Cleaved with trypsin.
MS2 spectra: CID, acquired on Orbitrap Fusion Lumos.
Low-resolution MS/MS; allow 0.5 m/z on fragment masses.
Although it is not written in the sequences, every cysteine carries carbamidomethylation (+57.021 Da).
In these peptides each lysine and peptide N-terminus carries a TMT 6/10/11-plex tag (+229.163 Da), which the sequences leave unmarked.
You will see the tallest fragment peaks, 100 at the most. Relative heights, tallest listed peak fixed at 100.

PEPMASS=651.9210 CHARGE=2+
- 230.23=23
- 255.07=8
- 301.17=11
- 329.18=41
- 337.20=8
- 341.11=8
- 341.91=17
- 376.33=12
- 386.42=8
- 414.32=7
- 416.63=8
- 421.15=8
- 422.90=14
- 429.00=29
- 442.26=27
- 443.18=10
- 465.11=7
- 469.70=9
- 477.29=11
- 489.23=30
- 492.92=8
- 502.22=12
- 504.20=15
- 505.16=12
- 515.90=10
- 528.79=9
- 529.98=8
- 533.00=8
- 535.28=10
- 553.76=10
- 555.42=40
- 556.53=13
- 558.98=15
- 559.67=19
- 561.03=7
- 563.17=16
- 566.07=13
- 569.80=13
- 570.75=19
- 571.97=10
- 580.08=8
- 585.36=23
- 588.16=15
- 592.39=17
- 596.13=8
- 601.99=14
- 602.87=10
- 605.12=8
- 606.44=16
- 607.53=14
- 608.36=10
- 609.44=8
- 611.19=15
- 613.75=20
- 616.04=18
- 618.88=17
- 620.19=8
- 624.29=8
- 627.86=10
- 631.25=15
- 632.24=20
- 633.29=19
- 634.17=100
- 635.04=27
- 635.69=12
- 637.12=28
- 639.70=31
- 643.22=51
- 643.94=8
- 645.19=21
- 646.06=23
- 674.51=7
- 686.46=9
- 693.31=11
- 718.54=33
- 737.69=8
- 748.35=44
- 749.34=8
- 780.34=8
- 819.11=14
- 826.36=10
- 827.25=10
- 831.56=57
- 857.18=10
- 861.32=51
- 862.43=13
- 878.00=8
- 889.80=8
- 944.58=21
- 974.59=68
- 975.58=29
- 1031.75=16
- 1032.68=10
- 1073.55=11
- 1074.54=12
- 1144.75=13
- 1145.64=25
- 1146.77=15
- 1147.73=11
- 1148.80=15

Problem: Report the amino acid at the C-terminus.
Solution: It is arginine (R).

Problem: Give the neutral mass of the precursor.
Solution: 1301.827 Da; that is (m/z − 1.00728) times 2.

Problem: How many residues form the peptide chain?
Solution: It contains 9 residues.

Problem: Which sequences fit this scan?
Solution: VLLYLLSPR (0.99)

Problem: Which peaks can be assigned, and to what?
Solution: y2-NH3 (255.07) | a1 (301.17) | b1 (329.18) | y3-H2O (341.11) | a2 (414.32) | b2 (442.26) | b2+i (443.18) | b3 (555.42) | b3+i (556.53) | y5 (585.36) | parent-H2O^2 (643.22) | b4 (718.54) | y6 (748.35) | y6+i (749.34) | b5 (831.56) | y7 (861.32) | y7+i (862.43) | b6 (944.58) | y8 (974.59) | y8+i (975.58)